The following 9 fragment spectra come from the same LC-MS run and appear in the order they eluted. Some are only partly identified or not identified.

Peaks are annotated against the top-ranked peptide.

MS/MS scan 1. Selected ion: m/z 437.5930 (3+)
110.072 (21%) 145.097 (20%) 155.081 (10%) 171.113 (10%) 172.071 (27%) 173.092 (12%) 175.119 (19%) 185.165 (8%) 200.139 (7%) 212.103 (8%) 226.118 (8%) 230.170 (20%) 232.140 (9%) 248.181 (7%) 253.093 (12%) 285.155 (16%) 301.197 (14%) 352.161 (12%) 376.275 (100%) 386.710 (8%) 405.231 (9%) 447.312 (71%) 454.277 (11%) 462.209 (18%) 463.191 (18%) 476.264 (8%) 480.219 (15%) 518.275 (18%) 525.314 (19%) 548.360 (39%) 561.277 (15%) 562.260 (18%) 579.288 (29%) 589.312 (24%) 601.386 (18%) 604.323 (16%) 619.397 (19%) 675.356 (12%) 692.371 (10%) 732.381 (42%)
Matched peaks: 376.275 y1; 447.312 y2; 548.360 y3; 579.288 b5; 110.072 imm. H; 145.097 internal AT-CO; 230.170 cleaved tag; 619.397 y4; 462.209 b4-H2O; 463.191 b4-NH3; 562.260 b5-NH3; 601.386 y4-H2O; 480.219 b4; 561.277 b5-H2O; 301.197 y4-H2O²⁺; 253.093 internal HD; 352.161 internal VHD; 173.092 internal AT; 155.081 internal AT-H2O; 692.371 b6; 200.139 a2
Candidate: QVHDVIATAK(tmt)
ID confidence: 99%
Lower-ranked matches: n/a

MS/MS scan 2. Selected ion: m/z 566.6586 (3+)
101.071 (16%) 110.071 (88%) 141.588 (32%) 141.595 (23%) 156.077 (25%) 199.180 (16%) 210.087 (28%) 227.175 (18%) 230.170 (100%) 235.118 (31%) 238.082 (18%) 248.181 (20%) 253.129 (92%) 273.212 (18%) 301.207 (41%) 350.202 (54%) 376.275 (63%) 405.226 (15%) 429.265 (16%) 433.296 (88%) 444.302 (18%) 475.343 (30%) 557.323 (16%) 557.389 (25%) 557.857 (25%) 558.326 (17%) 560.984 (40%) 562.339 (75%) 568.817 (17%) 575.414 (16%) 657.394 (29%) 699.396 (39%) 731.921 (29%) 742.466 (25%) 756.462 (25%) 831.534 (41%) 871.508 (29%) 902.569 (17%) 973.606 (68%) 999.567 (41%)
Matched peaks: 230.170 cleaved tag; 433.296 y2; 110.071 imm. H; 562.339 y3; 376.275 y1; 350.202 y4²⁺; 999.567 b7; 560.984 precursor-NH3³⁺; 699.396 y4; 871.508 b6; 742.466 b5; 557.389 b3; 227.175 internal II; 444.302 b2; 568.817 b8²⁺; 101.071 imm. Q; 199.180 internal II-CO; 405.226 y5-H2O²⁺
Candidate: (tmt)-TIIGQEQHEGK(tmt)
ID confidence: 99%
Lower-ranked matches: n/a

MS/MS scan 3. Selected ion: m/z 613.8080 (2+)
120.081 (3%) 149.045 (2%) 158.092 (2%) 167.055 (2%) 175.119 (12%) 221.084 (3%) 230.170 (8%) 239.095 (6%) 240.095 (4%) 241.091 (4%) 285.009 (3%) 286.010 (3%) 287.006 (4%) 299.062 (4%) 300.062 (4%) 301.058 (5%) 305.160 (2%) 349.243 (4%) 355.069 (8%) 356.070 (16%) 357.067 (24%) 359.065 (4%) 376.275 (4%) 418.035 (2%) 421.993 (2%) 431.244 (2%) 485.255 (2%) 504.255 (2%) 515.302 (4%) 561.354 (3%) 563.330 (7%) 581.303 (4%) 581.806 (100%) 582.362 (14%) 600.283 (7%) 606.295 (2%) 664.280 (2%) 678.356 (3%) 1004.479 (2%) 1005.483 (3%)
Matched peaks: 581.806 precursor-CH4SO²⁺; 175.119 y1; 230.170 cleaved tag; 600.283 b4-CH4SO; 563.330 y4; 678.356 y5; 120.081 imm. F; 485.255 b3-CH4SO; 158.092 y1-NH3; 664.280 b4; 305.160 y2-NH3
Candidate: (tmt)-GM(ox)DN(deam)LQFR
ID confidence: 50%
Lower-ranked matches: n/a

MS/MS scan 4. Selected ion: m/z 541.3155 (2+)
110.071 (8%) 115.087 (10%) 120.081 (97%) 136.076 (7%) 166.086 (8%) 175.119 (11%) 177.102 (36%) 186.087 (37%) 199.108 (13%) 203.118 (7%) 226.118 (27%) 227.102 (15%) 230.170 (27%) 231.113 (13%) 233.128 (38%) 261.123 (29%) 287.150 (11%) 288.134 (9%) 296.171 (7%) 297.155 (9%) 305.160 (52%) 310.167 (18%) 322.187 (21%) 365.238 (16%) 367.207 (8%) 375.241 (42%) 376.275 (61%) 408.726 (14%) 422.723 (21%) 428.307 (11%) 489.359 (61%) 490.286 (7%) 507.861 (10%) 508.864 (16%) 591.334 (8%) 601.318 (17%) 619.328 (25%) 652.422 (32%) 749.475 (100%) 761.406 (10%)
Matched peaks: 749.475 y4; 120.081 imm. F; 376.275 y1; 489.359 y2; 375.241 y4²⁺; 233.128 internal PY-CO; 186.087 b3; 652.422 y3; 261.123 internal PY; 230.170 cleaved tag; 136.076 imm. Y
Candidate: GAGFPYIK(tmt)
ID confidence: 99%
Lower-ranked matches: n/a

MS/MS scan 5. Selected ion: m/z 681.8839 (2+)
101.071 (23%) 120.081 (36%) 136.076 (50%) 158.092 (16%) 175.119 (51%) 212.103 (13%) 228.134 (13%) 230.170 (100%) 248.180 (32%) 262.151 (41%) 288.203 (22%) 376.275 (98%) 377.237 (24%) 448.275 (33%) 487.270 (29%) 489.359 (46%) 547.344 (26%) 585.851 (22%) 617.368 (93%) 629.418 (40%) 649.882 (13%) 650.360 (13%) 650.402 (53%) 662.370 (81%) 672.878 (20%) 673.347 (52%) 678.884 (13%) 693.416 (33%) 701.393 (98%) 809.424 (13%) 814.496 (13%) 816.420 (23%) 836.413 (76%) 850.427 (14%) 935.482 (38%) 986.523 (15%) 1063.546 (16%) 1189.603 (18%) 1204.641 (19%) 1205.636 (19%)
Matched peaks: 230.170 cleaved tag; 701.393 y7; 662.370 b4; 175.119 y1; 120.081 imm. F; 448.275 b2; 547.344 b3; 377.237 b1; 816.420 y8; 672.878 precursor-H2O²⁺; 158.092 y1-NH3; 986.523 y10
Candidate: (tmt)-FAVN(deam)TSPLAGR
ID confidence: 99%
Lower-ranked matches: n/a

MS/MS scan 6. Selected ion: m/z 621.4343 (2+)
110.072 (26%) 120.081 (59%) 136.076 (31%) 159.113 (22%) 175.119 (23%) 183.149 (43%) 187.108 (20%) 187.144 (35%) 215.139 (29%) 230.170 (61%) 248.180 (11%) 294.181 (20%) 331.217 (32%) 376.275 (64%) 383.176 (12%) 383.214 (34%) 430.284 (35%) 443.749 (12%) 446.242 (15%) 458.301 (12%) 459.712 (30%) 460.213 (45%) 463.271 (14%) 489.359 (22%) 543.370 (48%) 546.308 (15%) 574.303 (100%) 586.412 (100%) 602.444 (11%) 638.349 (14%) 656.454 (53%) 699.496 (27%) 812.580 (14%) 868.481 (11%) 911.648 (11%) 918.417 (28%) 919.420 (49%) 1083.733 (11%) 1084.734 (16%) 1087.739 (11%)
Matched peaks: 586.412 y3; 376.275 y1; 230.170 cleaved tag; 656.454 b4; 543.370 b3; 430.284 b2; 331.217 b1; 699.496 y4; 489.359 y2; 812.580 y5; 911.648 y6
Candidate: (tmt)-TVILPIK(tmt)
ID confidence: 99%
Lower-ranked matches: n/a

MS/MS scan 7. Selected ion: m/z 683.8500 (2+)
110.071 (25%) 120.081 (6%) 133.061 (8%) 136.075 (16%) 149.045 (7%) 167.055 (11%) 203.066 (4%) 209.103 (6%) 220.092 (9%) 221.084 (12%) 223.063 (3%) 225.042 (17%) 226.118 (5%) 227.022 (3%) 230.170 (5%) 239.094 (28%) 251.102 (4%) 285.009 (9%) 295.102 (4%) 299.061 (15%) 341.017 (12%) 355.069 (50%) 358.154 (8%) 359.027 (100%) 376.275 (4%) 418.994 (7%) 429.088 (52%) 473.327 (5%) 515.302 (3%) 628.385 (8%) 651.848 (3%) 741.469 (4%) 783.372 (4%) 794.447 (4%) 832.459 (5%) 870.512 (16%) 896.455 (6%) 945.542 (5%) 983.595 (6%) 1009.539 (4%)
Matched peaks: 110.071 imm. H; 358.154 y3; 896.455 b5; 120.081 imm. F; 230.170 cleaved tag; 832.459 b5-CH4SO; 945.542 b6-CH4SO; 1009.539 b6; 783.372 b4; 651.848 precursor-CH4SO²⁺
Candidate: (tmt)-M(ox)MFQLIHAM
ID confidence: 25%
Lower-ranked matches: (tmt)-MM(ox)FQLIHAM, 10%
The site of the modification is ambiguous.

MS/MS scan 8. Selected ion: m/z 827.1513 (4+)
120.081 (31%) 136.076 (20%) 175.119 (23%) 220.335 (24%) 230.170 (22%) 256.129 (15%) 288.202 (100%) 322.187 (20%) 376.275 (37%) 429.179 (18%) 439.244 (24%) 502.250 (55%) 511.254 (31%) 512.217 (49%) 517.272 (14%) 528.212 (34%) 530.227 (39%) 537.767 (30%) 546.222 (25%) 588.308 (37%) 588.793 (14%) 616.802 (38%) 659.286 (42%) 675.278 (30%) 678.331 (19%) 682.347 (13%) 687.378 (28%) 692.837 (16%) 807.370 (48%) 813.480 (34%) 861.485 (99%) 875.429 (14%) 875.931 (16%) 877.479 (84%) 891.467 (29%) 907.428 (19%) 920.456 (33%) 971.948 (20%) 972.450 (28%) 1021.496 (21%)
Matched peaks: 288.202 y2; 807.370 b5; 588.308 y5; 920.456 b6; 120.081 imm. F; 891.467 y8; 972.450 y18²⁺ iso1; 687.378 y6; 175.119 y1; 230.170 cleaved tag; 1021.496 b7; 971.948 y18²⁺; 678.331 b4; 907.428 y17²⁺; 875.931 y17-CH4SO²⁺ iso1; 875.429 y17-CH4SO²⁺; 517.272 y4
Candidate: (tmt)-GFEDELTATGIEGAVSDPINM(ox)GFVANDIR, carrying a sodium ion in place of a proton (+21.982 Da) at an undetermined site
ID confidence: 40%
Lower-ranked matches: n/a

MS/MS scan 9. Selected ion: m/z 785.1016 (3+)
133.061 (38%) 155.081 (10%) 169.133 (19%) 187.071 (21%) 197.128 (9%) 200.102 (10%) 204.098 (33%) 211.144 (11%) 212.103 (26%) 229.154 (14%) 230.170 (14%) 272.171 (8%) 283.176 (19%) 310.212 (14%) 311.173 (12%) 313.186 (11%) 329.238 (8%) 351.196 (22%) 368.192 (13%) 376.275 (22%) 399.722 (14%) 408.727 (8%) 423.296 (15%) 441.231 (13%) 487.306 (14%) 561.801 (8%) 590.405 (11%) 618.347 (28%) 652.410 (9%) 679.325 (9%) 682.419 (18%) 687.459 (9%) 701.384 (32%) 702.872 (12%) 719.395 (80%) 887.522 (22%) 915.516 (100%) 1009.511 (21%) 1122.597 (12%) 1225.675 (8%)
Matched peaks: 915.516 b7; 719.395 b5; 133.061 y1; 204.098 y2; 701.384 b5-H2O; 618.347 b4; 212.103 internal PGG; 887.522 a7; 187.071 y2-NH3; 169.133 internal PV-CO; 487.306 b3; 230.170 cleaved tag; 368.192 internal PGGVG; 311.173 internal VPGG; 313.186 internal IAQ; 155.081 internal PG; 200.102 internal AQ; 197.128 internal PV; 1225.675 b11; 329.238 b1
Candidate: (tmt)-VSAMTPVPGGVGPMTIAQLLAN
ID confidence: 90%
Lower-ranked matches: n/a

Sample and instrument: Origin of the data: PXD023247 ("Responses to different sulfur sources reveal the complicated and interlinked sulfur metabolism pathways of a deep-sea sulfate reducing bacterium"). Organism(s): Oceanidesulfovibrio marinus. Sample details: run type: fraction series; strain: CS1; material: cells. The peptides come from proteins digested with trypsin. Which instrument and fragmentation? Q Exactive Plus and HCD.